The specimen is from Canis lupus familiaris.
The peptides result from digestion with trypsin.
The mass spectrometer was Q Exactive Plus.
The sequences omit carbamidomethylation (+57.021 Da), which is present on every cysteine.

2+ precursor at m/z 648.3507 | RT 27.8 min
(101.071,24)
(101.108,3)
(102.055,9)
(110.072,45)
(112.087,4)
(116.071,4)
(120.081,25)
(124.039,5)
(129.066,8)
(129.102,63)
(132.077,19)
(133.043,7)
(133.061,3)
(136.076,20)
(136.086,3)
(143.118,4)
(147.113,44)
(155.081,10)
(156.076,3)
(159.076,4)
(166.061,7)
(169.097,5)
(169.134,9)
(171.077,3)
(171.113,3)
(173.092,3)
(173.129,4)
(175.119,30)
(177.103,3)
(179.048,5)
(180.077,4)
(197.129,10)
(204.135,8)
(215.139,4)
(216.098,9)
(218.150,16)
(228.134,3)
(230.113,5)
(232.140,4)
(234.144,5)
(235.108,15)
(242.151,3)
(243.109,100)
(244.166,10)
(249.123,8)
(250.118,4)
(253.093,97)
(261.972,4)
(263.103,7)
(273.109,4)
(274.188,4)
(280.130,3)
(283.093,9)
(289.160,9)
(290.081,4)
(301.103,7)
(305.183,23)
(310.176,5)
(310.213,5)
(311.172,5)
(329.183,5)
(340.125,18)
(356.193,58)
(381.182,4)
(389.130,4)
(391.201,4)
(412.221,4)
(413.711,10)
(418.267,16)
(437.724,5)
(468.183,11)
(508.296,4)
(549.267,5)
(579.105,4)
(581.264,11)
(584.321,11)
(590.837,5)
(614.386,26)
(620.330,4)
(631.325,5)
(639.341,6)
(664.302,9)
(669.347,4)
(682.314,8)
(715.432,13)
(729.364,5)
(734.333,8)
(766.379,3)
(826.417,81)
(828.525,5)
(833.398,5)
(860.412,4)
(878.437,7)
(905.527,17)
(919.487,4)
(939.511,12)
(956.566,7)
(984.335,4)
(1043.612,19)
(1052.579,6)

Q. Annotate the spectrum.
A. 147.11 [y1+], 218.15 [y2+], 305.18 [y3+], 418.27 [y4+], 614.39 [y6+], 715.43 [y7+], 828.53 [y8+], 956.57 [y9+], 1043.61 [y10+], 590.84 [y11++], 253.09 [b2+], 340.13 [b3+], 468.18 [b4+], 581.26 [b5+], 682.31 [b6+], 878.44 [b8+], 129.10 [y1-H2O+], 664.30 [b6-H2O+], 381.18 [b7-H2O++], 639.34 [precursor-H2O++], 310.21 [PVL internal], 311.17 [SQL-H2O internal], 329.18 [SQL internal], 101.07 [Q immonium], 101.11 [K immonium], 110.07 [H immonium]

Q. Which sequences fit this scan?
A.
1) DHSQLTPVLSAK	very strong, 99%

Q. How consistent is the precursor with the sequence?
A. theoretical_mz=648.3513; error=-1.0 ppm.

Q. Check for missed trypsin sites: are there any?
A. The peptide contains none.

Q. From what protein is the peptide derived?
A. Transaldolase (TALDO1, A0A8P0NYK0), residues 266 to 277.

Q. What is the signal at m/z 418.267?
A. What appears at m/z 418.267 is y4+, namely the last 4 residues (LSAK), charge 1+.